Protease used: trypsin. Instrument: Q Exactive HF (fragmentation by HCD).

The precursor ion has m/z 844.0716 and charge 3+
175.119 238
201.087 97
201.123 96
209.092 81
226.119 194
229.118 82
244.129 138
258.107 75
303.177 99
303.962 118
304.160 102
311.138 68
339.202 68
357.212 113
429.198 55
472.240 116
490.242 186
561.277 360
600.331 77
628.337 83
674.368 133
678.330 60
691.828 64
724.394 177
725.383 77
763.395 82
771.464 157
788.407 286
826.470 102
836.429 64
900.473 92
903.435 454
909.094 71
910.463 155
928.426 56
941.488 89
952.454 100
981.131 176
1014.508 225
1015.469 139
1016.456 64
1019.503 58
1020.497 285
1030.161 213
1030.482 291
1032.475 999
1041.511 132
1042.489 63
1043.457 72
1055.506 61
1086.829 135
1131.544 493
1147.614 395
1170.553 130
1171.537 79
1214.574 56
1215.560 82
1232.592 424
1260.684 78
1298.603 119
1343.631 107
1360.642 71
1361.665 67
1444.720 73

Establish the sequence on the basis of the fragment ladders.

Neutral mass 2529.193 Da (precursor m/z 844.0716, 3+).

Reading the y ions from the C-terminus, with water plus a proton (19.018) as the start:
y1 175.119: +156.101 = R
y2 304.160: +129.041 = E
y3 490.242: +186.082 = W
y4 561.277: +71.035 = A
y5 674.368: +113.091 = L/I
y6 788.407: +114.039 = N
y7 903.435: +115.028 = D
y8 1032.475: +129.040 = E
y9 1131.544: +99.069 = V
y10 1232.592: +101.048 = T
y11 1360.642: +128.050 = Q
End of the y ladder to MH+: 1169.56 = a stretch that the mass alone does not identify

b series | from N-terminus | start H+ (1.007):
b2 244.129: +243.122 = a gap consistent with D + K, or R + S
b3 357.212: +113.083 = L/I
b4 472.240: +115.028 = D
b5 600.331: +128.091 = K
b6 763.395: +163.064 = Y
b7 910.463: +147.068 = F
b8 1041.511: +131.048 = M
b9 1170.553: +129.042 = E
b10 1298.603: +128.050 = Q

These singly charged ions give only part of the sequence: <243.122>LDKYFMEQTVEDNLAWER. Leu and Ile weigh the same, so both are written L.

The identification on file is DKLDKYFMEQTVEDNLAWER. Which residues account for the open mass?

- DK: calculated 243.122, observed 243.122
The peptide's calculated mass is 2529.185 Da.

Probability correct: 99%
What each peak is: y8 = 1032.475, y9 = 1131.544, y7 = 903.435, y10 = 1232.592, y4 = 561.277, y6 = 788.407, y1 = 175.119, b2-H2O = 226.119, y3 = 490.242, b7 = 910.463, b2 = 244.129, y5 = 674.368, b8 = 1041.511, b9 = 1170.553, b10 = 1298.603, b4 = 472.240, b3 = 357.212, y11-NH3 = 1343.631, y2 = 304.160, internal TV = 201.123, b6 = 763.395, y10-NH3 = 1215.560, internal LD = 229.118, b5 = 600.331, internal EQ = 258.107, y11 = 1360.642, internal YF = 311.138, b3-H2O = 339.202, b11-NH3^2+ = 691.828, y10-H2O = 1214.574